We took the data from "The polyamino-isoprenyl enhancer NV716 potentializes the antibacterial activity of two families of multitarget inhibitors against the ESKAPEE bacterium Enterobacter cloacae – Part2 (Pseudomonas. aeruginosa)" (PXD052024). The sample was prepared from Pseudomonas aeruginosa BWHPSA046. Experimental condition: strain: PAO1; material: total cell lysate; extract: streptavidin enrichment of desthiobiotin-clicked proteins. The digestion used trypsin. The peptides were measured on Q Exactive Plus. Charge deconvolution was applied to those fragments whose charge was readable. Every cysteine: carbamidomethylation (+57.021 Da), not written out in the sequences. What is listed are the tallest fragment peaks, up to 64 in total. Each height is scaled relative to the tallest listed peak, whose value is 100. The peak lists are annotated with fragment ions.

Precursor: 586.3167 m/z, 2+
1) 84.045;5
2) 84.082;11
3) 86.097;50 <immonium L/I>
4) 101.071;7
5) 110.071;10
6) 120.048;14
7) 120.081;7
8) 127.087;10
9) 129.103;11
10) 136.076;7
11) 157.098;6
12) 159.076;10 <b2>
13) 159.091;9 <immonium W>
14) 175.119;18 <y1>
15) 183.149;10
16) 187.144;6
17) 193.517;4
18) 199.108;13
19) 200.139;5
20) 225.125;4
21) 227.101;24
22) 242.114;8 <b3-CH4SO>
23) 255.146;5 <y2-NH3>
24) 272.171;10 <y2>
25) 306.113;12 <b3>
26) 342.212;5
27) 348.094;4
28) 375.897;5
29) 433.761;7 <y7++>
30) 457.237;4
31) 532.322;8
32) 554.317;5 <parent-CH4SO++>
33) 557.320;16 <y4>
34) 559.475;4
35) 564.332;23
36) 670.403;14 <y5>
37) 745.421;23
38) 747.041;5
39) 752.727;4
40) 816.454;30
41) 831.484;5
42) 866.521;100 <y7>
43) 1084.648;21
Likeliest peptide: TGM(+15.99)PVLWVPR - 99%
Formula: C54H86N14O13S; Precursor mass error: -2.6 ppm; Intensity explained: 47%; Cleavages seen: 6 of 9; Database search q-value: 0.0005; Protein's organism: Pseudomonas aeruginosa; Measured neutral mass: 1170.619 Da